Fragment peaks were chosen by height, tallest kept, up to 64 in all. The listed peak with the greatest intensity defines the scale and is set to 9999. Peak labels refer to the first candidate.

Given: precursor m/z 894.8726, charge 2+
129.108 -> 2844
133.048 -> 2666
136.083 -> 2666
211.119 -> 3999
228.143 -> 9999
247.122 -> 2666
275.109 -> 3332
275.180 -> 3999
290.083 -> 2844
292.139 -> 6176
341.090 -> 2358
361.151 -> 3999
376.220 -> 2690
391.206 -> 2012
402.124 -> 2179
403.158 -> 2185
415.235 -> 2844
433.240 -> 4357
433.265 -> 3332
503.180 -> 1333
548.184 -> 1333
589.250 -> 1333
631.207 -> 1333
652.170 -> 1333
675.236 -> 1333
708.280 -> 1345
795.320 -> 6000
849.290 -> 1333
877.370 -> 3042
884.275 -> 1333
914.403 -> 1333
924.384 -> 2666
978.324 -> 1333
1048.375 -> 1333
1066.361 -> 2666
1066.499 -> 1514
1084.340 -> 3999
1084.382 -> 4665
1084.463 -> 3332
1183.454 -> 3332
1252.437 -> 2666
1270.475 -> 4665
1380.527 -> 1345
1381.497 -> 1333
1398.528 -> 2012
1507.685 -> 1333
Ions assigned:
y4 376.220
y5 +G 433.240
y7 +C[+57.0215]D 708.280
y8 +S 795.320
y9 +E 924.384
y10 +C[+57.0215] 1084.382
y11 +V 1183.454
y12 +S 1270.475
y13 +Q 1398.528
y5-H2O 415.235
y13-H2O 1380.527
b5-NH3 589.250
Top hit: VQYQSVC[+57.0215]ESC[+57.0215]DGTGAK
P(correct): 0.90
Modifications: carbamidomethylation on C7 and carbamidomethylation on C10
Chemical formula: C71H113N21O29S2
Monoisotopic mass: 1787.7454 Da
Mass error: -8.3 ppm
Explained intensity: 29%
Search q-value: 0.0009
Species: Helicobacter pylori
Neutral mass: 1787.731 Da

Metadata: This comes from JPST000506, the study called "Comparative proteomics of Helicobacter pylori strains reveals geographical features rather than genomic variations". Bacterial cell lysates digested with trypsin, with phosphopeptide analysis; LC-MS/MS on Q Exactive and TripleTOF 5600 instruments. Sample conditions: organism: Helicobacter pylori. The proteins were cleaved with trypsin.